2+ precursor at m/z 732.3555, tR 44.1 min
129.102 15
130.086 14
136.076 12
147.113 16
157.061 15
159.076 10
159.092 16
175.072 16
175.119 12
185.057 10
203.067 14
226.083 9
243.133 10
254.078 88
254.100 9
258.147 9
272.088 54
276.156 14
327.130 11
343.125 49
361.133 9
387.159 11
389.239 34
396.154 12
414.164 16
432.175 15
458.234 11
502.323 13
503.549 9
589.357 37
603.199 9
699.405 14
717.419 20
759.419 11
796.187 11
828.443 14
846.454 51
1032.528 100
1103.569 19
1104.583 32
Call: DSSAAWEQSLLEK, probability 99%
Elemental formula: C63H98N16O24 | Calculated mass: 1462.6940 Da | Precursor mass error: +1.7 ppm | Backbone bonds with an ion: 10 of 12 | Neutral mass: 1462.696 Da | Residues the ladder does not order: D1-S2, S3-A4
Assignments: 147.113 = y1, 276.156 = y2, 389.239 = y3, 502.323 = y4, 589.357 = y5, 717.419 = y6, 846.454 = y7, 1032.528 = y8, 1103.569 = y9, 203.067 = b2, 361.133 = b4, 432.175 = b5, 129.102 = y1-H2O, 130.086 = y1-NH3, 258.147 = y2-H2O, 699.405 = y6-H2O, 828.443 = y7-H2O, 185.057 = b2-H2O, 272.088 = b3-H2O, 343.125 = b4-H2O, 414.164 = b5-H2O, 175.072 = a2, 159.076 = int. SA, 243.133 = int. LE, 159.092 = immonium W

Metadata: The specimen is from Homo sapiens. Fragmentation = HCD.